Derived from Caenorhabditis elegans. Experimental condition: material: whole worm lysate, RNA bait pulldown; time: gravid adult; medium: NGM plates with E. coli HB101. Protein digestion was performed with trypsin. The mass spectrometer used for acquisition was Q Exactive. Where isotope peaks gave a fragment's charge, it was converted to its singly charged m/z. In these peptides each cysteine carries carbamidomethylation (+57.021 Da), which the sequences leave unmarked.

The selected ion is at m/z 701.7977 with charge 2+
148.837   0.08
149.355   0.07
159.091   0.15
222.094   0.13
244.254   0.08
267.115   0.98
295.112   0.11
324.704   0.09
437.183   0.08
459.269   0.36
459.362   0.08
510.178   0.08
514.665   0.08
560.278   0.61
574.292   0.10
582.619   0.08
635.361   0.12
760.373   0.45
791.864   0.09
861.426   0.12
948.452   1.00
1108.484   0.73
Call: MYCSTWDQVGR (prob. 0.99)
Modified residues: only the fixed ones
Molecular formula: C59H87N17O19S2
Mass error: +0.2 ppm
Matched intensity: 70%
Protein: protein-synthesizing GTPase (tufm-2, G5EDF5)
Neutral mass: 1401.581 Da
Residues the ladder does not order: M1-Y2, Q8-R11
Peak annotations:
y4: 459.269
y5: 574.292
y6: 760.373
y7: 861.426
y8: 948.452
y9: 1108.484
b2: 295.112
a2: 267.115
imm W: 159.091